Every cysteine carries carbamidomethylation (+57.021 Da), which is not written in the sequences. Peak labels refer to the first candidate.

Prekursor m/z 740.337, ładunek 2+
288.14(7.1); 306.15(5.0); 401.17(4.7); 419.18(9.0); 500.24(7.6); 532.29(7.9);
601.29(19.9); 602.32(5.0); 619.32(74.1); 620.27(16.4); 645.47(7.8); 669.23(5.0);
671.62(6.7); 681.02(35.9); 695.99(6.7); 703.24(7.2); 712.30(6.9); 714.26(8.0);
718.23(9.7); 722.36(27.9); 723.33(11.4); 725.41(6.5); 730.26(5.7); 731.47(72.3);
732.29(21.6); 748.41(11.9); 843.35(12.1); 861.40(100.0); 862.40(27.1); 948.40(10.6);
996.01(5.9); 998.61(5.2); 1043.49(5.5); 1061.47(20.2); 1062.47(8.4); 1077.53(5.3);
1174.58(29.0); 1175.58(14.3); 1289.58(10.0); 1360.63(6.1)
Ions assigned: [(306.15, "y3"), (419.18, "y4"), (532.29, "y5"), (619.32, "y6"), (748.41, "y7"), (861.40, "y8"), (1077.53, "y10"), (948.40, "b9"), (1061.47, "b10"), (1174.58, "b11"), (1289.58, "b12"), (1360.63, "b13"), (288.14, "y3-H2O"), (401.17, "y4-H2O"), (730.26, "y7-H2O"), (714.26, "b7-H2O"), (843.35, "b8-H2O"), (1043.49, "b10-H2O"), (601.29, "y6-H2O or b6-H2O"), (731.47, "p-H2O 2+"), (620.27, "y6 isotope"), (862.40, "y8 isotope"), (1062.47, "b10 isotope"), (1175.58, "b11 isotope")]
Top hit: ASDESELESLLDAT, 0.99
Calculated mass: 1478.6624 Da | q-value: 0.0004 | Protein: Glycine cleavage system H protein (gcvH, P0A6U0) | Taxon: Escherichia coli | Measured neutral mass: 1478.659 Da | Residues the ladder does not order: A1-E4, S5-E6

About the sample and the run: The sample was sourced from Escherichia coli. Sample conditions: method: C18 nanoLC, Orbitrap Fusion Lumos, positive mode, DDA CID. Proteolytic enzyme: trypsin. How were the ions fragmented? By CID. Fragment tolerance: 0.5 m/z.